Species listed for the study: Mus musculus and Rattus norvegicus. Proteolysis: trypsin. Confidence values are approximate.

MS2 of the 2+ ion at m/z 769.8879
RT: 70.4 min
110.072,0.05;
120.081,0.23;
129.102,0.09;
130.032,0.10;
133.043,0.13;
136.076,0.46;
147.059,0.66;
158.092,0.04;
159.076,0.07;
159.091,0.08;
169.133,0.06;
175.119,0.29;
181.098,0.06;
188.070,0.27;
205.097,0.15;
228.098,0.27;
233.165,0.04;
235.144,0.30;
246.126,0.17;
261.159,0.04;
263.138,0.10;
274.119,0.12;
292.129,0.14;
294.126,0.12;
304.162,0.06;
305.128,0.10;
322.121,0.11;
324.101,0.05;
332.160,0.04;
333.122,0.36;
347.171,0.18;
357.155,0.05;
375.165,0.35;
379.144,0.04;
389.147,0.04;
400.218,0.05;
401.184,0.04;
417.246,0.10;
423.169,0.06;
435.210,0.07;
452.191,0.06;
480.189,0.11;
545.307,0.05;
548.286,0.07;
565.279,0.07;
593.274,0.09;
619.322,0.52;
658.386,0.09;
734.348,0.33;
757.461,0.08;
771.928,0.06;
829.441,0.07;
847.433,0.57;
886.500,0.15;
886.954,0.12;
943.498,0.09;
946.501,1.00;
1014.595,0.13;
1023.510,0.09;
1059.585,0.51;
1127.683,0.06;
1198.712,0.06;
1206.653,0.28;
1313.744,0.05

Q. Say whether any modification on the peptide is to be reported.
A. Yes, the following: propionamide on C3.

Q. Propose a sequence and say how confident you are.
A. TGC[+71.0371]FIVIDAMLER
Reliability: 0.90

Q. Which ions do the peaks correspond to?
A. 120.081 [imm. F], 158.092 [y1-NH3], 159.076 [b2], 175.119 [y1], 233.165 [internal FI-CO], 261.159 [internal FI], 294.126 [internal C[+71.0371]F-CO], 304.162 [y2], 305.128 [a3], 322.121 [internal C[+71.0371]F], 333.122 [b3], 379.144 [internal GC[+71.0371]F], 400.218 [y3-NH3], 417.246 [y3], 480.189 [b4], 548.286 [y4], 565.279 [a5], 593.274 [b5], 619.322 [y5], 734.348 [y6], 847.433 [y7], 946.501 [y8], 1059.585 [y9], 1206.653 [y10]

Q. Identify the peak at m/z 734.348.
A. m/z 734.348 = y6; the last 6 residues (DAMLER), charge 1+.

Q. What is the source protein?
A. Receptor-type tyrosine-protein phosphatase S (Ptprs, B0V2N1, Mus musculus), residues 1555 to 1567 (shared; other genes: 10).